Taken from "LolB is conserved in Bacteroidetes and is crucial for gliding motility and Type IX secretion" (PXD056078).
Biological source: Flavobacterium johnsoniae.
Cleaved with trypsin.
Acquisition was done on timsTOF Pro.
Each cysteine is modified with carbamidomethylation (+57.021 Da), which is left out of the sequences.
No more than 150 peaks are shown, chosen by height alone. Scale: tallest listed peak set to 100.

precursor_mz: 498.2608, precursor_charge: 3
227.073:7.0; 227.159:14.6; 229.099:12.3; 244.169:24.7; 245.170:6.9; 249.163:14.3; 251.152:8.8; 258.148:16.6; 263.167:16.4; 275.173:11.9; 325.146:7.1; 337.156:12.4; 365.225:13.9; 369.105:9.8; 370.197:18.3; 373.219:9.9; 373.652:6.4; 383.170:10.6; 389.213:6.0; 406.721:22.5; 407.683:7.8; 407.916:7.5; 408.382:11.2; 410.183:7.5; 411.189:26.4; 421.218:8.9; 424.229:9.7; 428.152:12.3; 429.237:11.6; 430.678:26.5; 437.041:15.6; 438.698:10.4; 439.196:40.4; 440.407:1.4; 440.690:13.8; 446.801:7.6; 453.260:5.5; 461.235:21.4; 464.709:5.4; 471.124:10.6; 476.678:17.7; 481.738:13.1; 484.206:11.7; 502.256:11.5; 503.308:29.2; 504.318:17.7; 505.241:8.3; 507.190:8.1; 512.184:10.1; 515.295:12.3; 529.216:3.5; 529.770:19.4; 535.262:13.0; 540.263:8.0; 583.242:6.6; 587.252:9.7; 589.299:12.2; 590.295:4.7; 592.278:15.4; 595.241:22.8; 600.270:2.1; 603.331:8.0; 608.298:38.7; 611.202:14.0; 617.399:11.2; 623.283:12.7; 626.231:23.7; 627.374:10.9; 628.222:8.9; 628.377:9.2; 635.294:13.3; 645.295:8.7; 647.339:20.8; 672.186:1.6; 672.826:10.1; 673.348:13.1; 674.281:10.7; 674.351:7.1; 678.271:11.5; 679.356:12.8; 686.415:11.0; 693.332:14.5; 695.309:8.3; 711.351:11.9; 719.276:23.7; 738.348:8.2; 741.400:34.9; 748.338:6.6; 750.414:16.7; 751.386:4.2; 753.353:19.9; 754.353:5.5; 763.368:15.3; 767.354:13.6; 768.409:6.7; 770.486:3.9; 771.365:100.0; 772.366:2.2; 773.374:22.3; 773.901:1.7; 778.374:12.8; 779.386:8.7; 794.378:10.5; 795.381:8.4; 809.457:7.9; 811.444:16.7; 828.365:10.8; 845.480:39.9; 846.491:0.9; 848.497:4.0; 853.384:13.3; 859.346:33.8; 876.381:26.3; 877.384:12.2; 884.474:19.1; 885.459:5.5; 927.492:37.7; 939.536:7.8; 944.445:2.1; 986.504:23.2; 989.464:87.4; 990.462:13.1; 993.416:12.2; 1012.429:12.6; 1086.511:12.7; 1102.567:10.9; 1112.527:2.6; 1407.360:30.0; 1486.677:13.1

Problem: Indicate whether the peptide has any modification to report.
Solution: No, none.

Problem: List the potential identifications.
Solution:
  HIHMENNILFPK	very high, 99%

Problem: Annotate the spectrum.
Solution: 244.169 (y2) | 245.170 (y2 isotope) | 251.152 (b2) | 370.197 (b3-H2O) | 438.698 (b7 2+) | 504.318 (y4) | 617.399 (y5) | 845.480 (y7) | 846.491 (y7 isotope) | 859.346 (b7-NH3) | 876.381 (b7) | 877.384 (b7 isotope) | 989.464 (b8) | 990.462 (b8 isotope) | 1102.567 (b9)

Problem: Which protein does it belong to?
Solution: Regulator of cell morphogenesis and NO signaling (SAMN05444388_11232, A0A1M6ZMF3), residues 220 to 231 (not unique: other genes encoding it, 1).